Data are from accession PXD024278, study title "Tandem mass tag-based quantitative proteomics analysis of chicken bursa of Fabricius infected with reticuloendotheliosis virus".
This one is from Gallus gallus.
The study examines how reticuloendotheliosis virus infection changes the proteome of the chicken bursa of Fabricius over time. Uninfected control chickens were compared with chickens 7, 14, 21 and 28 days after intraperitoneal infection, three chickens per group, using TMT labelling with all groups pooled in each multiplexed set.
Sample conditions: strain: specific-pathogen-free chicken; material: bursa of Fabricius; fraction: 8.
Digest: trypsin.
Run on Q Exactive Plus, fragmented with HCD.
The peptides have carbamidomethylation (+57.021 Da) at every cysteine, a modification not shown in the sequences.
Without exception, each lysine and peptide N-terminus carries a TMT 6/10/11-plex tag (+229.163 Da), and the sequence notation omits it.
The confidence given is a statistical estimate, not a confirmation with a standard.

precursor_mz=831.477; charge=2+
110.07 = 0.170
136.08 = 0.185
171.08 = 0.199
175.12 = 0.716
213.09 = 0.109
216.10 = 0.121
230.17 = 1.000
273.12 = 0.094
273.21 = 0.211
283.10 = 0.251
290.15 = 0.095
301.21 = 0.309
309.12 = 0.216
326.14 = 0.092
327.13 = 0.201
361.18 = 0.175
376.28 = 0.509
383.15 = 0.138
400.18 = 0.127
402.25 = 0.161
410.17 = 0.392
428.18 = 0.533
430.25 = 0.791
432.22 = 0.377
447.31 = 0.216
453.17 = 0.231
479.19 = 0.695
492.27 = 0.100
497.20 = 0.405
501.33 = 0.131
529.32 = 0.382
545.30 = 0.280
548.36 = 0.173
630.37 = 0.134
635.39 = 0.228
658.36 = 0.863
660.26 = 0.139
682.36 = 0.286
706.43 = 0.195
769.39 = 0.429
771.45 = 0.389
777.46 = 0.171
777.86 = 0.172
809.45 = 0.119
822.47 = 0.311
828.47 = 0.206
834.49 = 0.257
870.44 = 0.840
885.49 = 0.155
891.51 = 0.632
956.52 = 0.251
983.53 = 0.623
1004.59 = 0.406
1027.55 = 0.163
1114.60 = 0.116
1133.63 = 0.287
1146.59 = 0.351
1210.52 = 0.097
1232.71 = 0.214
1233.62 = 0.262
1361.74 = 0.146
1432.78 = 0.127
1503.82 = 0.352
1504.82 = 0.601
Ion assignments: 376.28 y1 | 447.31 y2 | 548.36 y3 | 635.39 y4 | 706.43 y5 | 777.46 y6 | 834.49 y7 | 891.51 y8 | 1004.59 y9 | 1133.63 y10 | 1232.71 y11 | 1361.74 y12 | 301.21 b1 | 430.25 b2 | 529.32 b3 | 658.36 b4 | 771.45 b5 | 828.47 b6 | 885.49 b7 | 956.52 b8 | 1027.55 b9 | 1114.60 b10 | 273.21 a1 | 402.25 a2 | 501.33 a3 | 630.37 a4 | 822.47 prec-H2O^2+ | 230.17 tag ion
Top hit: AEVELGGAASTAK - very strong
Backbone bonds with an ion: 12 of 12
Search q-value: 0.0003
Residues whose order the peaks leave open: none